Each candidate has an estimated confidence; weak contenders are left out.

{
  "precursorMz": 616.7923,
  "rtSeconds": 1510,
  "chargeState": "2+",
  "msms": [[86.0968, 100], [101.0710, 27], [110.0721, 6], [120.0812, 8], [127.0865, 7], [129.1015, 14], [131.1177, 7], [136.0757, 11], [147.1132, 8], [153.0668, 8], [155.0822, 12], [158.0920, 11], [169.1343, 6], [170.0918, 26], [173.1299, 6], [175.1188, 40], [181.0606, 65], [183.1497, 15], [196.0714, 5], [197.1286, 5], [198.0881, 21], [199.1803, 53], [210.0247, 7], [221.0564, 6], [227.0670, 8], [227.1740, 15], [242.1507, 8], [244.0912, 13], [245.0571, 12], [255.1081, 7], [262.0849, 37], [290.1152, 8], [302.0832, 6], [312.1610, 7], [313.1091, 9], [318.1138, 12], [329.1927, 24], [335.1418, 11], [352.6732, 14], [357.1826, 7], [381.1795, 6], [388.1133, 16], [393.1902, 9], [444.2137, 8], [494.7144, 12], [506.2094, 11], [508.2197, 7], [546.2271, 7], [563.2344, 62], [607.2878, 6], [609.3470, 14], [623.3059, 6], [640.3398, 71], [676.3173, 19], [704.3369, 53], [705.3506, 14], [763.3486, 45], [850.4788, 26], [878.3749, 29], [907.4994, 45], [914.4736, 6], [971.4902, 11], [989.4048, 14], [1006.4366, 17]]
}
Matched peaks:
* 175.12 = y1
* 393.19 = y3
* 508.22 = y4
* 607.29 = y5
* 704.34 = y6
* 352.67 = y6^2+
* 914.47 = y8
* 971.49 = y9
* 262.08 = b2
* 158.09 = y1-NH3
* 329.19 = y3-CH4SO
* 444.21 = y4-CH4SO
* 640.34 = y6-CH4SO
* 850.48 = y8-CH4SO
* 907.50 = y9-CH4SO
* 198.09 = b2-CH4SO
* 245.06 = b2-NH3
* 255.11 = b3-CH4SO
* 302.08 = b3-NH3
* 86.10 = immonium L/I
* 705.35 = y6 M+1
Proposed sequence: NM[Oxidation]GPLPVDM[Oxidation]AR
Match probability: 99%
PTMs: oxidation on M2 and oxidation on M9
Theoretical neutral mass: 1231.5689 Da
Intensity explained: 45%
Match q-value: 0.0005
Looks chimeric with: ILQDSLGGNC[Carbamidomethyl]R (2+), giving b2 227.17, y4 506.21, y5 563.23, y6 676.32, y7 763.35, y8 878.37, y9 1006.44

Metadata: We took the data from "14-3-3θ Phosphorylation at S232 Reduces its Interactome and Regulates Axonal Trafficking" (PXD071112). Sample organism: Mus musculus. The sample: material: cerebral cortex; genotype: 14-3-3θ S232A knock-in; sex: male; time: 3 months of age; extract: anti-14-3-3θ immunoprecipitation. Digestion was done with trypsin. Acquisition: HCD on LTQ Orbitrap Velos.